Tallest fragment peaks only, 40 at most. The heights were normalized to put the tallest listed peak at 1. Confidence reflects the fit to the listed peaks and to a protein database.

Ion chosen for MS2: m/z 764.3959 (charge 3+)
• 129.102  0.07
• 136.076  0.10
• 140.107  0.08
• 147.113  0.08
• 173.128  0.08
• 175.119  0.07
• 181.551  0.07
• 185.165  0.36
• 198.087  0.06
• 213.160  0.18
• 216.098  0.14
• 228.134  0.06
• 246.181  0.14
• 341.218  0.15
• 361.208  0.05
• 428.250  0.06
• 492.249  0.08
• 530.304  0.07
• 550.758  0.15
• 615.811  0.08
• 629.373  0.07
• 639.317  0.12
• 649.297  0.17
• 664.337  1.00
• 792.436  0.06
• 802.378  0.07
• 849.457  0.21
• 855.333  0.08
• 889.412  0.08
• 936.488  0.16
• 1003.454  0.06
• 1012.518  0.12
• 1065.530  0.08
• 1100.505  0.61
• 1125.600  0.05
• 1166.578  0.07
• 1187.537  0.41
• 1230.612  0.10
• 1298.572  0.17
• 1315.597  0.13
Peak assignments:
  175.12 y1 +R
  530.30 y4 +NLQ
  629.37 y5 +V
  936.49 y8 +SGY
  1065.53 y9 +E
  1166.58 y10 +T
  792.44 b7
  849.46 b8 +G
  1012.52 b9 +Y
  1125.60 b10 +L
  136.08 Imm-Y
Peptide matches:
#1 NVVHK(prop)TGGYLTESGYVNLQR [long shot, 30%]
Observed mass: 2290.166 Da

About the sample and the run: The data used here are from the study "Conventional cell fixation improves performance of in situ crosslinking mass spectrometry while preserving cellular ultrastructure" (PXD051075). The study covers Escherichia coli and Homo sapiens. Experimental condition: strain: A549; material: cells; treatment: 4% formaldehyde fixation; dose: 1 mM labeling reagent; time: 30 min labeling; medium: Ham's F-12K with 10% FBS. Digestion protease: trypsin. Instrument: Orbitrap Eclipse (fragmentation by HCD).